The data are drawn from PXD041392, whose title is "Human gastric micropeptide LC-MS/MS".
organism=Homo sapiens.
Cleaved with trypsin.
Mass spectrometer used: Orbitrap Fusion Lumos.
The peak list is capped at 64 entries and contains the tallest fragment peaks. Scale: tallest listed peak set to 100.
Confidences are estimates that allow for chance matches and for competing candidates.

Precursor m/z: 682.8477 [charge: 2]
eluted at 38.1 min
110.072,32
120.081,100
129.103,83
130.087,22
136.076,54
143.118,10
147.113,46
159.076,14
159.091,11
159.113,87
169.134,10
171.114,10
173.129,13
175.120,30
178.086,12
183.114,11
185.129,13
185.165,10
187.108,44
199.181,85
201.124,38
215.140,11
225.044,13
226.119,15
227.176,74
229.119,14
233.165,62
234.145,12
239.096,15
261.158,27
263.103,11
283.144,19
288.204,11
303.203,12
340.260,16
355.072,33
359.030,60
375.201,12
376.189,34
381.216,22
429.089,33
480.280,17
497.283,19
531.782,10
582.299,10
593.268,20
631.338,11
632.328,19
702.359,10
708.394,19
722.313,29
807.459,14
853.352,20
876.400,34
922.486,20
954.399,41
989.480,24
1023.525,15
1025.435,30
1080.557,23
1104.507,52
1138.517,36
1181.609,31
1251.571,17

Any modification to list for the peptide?
No modification to report.

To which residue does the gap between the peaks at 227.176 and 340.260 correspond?
The gap comes to 113.084. The residue that fits is leucine or isoleucine (L/I), residue mass 113.084.

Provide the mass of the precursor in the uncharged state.
1363.681 Da, i.e. (m/z − 1.00728) × 2.

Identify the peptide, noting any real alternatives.
LLLATMESMNGGK
Reliability: 90%

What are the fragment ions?
147.113 is y1 +K, 261.158 is y3 +GG, 375.201 is y4 +N, 593.268 is y6 +SM, 722.313 is y7 +E, 853.352 is y8 +M, 954.399 is y9 +T, 1025.435 is y10 +A, 1138.517 is y11 +L, 227.176 is b2 +LL, 340.260 is b3 +L, 129.103 is y1-H2O, 130.087 is y1-NH3, 187.108 is y2-NH3, 199.181 is a2

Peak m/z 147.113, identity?
What appears at m/z 147.113 is y1, namely the last residue (K), charge 1+.

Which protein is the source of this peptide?
Aldehyde dehydrogenase 1A1 (ALDH1A1, P00352), residues 101 to 113.

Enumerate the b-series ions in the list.
b2 and b3.